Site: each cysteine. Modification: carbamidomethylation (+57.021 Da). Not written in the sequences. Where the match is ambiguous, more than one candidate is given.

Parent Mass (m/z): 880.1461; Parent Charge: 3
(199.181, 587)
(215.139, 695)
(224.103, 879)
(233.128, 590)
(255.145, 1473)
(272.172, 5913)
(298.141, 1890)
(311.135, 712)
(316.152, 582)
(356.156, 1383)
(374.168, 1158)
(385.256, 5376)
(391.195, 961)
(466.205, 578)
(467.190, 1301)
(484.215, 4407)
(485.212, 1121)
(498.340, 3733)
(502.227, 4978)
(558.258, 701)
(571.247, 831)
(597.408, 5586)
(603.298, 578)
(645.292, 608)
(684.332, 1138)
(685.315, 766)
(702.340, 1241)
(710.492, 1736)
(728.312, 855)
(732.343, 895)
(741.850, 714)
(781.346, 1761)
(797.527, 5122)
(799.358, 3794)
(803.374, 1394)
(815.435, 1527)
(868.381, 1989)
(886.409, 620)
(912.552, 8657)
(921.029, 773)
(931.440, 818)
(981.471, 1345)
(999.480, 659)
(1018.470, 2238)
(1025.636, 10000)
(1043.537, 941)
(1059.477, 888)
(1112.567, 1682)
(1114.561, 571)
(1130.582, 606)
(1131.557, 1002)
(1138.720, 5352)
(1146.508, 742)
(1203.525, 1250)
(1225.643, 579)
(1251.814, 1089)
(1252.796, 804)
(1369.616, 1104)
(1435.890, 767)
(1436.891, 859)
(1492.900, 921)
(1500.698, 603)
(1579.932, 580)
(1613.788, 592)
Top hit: TGGSAQPEAPYSGPSLLIDSLVLLPR
Estimated probability: 99%
Calculated mass: 2637.4014 Da | Precursor mass error: +5.7 ppm | Share of listed intensity explained: 71% | Precursor neutral mass: 2637.416 Da | Residues whose order the peaks leave open: T1-A5, P7-A9, P10-Y11, P14-S15, P25-R26
Ions assigned: 272.172 (y2 +PR) | 385.256 (y3 +L) | 498.340 (y4 +L) | 597.408 (y5 +V) | 710.492 (y6 +L) | 797.527 (y7 +S) | 912.552 (y8 +D) | 1025.636 (y9 +I) | 1138.720 (y10 +L) | 1251.814 (y11 +L) | 1435.890 (y13 +PS) | 1492.900 (y14 +G) | 1579.932 (y15 +S) | 374.168 (b5) | 502.227 (b6 +Q) | 799.358 (b9 +PEA) | 1059.477 (b11 +PY) | 1146.508 (b12 +S) | 1203.525 (b13 +G) | 1500.698 (b16 +PSL) | 1613.788 (b17 +L) | 255.145 (y2-NH3) | 356.156 (b5-H2O) | 484.215 (b6-H2O) | 781.346 (b9-H2O) | 298.141 (internal PEA) | 316.152 (internal IDS) | 558.258 (internal PEAPY) | 645.292 (internal PEAPYS) | 1436.891 (y13 M+1)
Apparently also in the isolation window: ELVDEEADEAYELLSQAENWQR, 3+, precursor 879.74. Ions: 603.298 (y4) | 732.343 (y5) | 803.374 (y6) | 931.440 (y7) | 1018.470 (y8) | 1131.557 (y9)

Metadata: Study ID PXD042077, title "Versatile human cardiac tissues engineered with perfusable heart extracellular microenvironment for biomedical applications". The sample material stems from Sus scrofa domesticus. Sample details: material: decellularized heart extracellular matrix hydrogel. For digestion, trypsin was used. Fragmentation was carried out by HCD, with Q Exactive HF as the instrument.